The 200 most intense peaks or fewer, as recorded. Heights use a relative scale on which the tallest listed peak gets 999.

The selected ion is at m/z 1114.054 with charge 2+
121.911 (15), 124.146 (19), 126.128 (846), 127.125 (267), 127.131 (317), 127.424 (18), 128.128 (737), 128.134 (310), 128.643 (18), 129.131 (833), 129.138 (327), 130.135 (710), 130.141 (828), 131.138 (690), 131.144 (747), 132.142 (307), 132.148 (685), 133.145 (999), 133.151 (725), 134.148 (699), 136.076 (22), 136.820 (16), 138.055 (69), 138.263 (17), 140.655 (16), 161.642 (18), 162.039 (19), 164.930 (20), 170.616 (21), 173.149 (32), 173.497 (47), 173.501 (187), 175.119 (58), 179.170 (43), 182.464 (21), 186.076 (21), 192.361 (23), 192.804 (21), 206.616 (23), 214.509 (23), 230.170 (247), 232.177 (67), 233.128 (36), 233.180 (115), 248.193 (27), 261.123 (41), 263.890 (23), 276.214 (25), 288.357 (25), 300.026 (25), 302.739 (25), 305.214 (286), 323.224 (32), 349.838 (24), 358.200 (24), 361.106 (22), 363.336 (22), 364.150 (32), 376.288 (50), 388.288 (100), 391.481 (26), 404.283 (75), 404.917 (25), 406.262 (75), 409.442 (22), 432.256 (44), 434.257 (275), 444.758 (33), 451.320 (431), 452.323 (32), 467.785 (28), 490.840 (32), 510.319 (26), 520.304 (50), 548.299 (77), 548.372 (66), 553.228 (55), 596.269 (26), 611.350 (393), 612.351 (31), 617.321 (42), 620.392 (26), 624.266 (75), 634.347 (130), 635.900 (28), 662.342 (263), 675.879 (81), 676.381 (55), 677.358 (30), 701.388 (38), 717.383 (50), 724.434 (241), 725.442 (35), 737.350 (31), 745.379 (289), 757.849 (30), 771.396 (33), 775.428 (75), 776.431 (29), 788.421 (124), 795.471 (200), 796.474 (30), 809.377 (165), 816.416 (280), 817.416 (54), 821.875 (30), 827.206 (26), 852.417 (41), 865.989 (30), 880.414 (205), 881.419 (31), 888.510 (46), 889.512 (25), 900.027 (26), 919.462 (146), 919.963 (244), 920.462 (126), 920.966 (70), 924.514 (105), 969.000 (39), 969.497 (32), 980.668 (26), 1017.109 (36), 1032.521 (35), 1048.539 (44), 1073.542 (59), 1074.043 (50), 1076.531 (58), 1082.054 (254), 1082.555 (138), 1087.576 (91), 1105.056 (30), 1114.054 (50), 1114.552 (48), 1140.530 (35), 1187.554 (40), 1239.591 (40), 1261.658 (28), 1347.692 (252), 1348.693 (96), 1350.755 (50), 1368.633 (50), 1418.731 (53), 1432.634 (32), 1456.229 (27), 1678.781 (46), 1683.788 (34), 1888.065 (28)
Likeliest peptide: (+304.21)-ENNM(+15.99)APYYEALC(+57.02)K(+304.21) (confidence 99%)
PTMs: a TMTpro tag on the N-terminus, oxidation on M4, carbamidomethylation on C12 and a TMTpro tag on K13 | Chemical formula: C85[13C]14H153N19[15N]4O30S2 | Monoisotopic mass: 2226.0946 Da | Matched intensity: 79% | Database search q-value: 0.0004 | From protein: 26S proteasome non-ATPase regulatory subunit 6 (Psmd6, Q6PCT9) | Neutral mass: 2226.093 Da | Stretches of unproven order: P6-Y7
Annotation:
y1	451.320
y2	611.350
y3	724.434
y4	795.471
y5	924.514
y6	1087.576
y8	1347.692
y9	1418.731
b1	434.257
b2	548.299
b3	662.342
b4	809.377
b5	880.414
b7	1140.530
b9	1432.634
b4-64	745.379
b5-64	816.416
b7-64	1076.531
b8-64	1239.591
b9-64	1368.633
a1	406.262
a2	520.304
a3	634.347
a5	852.417
precursor-64(2+)	1082.054
precursor-18(2+)	1105.056
precursor(2+)	1114.054
internal YEA	364.150
internal PYYE	553.228
internal PYYEA	624.266
internal PYYEAL	737.350
immonium Y	136.076
intact tag	305.214
reporter ion	126.128
reporter ion	127.125
reporter ion	127.131
reporter ion	128.128
reporter ion	128.134
reporter ion	129.131
reporter ion	129.138
reporter ion	130.135
reporter ion	130.141
reporter ion	131.138
reporter ion	131.144
reporter ion	132.142
reporter ion	132.148
reporter ion	133.145
reporter ion	133.151
reporter ion	134.148
y1 13C	452.323
y2 13C	612.351
y3 13C	725.442
y4 13C	796.474
b5-64 13C	817.416
b5 13C	881.419
precursor-64(2+) 13C	1082.555
precursor(2+) 13C	1114.552
y8 13C	1348.693

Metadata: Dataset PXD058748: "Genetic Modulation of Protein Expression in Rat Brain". The sample was sourced from Rattus norvegicus. Recorded for this sample: material: whole brain. The proteins had been digested by trypsin. Recorded with HCD fragmentation (instrument: Orbitrap Fusion).